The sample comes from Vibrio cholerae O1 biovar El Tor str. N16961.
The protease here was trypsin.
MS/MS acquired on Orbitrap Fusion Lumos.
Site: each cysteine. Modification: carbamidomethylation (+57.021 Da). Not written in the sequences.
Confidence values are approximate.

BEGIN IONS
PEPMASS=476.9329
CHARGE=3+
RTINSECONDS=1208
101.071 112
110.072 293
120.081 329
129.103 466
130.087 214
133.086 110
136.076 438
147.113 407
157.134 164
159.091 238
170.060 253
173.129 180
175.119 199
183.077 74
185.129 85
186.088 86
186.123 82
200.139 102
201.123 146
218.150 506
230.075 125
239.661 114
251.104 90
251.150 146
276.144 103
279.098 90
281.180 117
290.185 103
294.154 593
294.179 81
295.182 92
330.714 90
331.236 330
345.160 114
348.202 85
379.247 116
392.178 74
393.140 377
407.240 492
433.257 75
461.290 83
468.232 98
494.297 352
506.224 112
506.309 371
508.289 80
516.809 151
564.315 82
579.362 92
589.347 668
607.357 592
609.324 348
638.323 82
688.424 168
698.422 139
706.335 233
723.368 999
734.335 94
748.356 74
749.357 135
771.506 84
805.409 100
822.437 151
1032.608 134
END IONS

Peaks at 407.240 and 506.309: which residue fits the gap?
A residue mass of 99.068, that of valine (V), matches the observed gap of 99.069.

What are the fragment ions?
- 110.072: imm(H)
- 129.103: a2
- 130.087: y1-NH3
- 136.076: imm(Y)
- 147.113: y1
- 157.134: int LA-CO
- 185.129: int LA
- 200.139: y2-H2O
- 201.123: y2-NH3
- 218.150: y2
- 230.075: int ND
- 251.104: int DY-CO
- 251.150: int HI
- 276.144: b3-H2O
- 279.098: int DY
- 294.154: b3
- 331.236: y3
- 379.247: a4
- 393.140: int NDY
- 407.240: b4
- 494.297: y4
- 506.224: int NDYL
- 506.309: b5
- 579.362: a6
- 589.347: b6-H2O
- 607.357: b6
- 609.324: y5
- 706.335: y6-NH3
- 723.368: y6
- 805.409: y7-NH3
- 822.437: y7

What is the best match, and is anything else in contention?
* GVHIVTVNDYLAK (confidence 99%)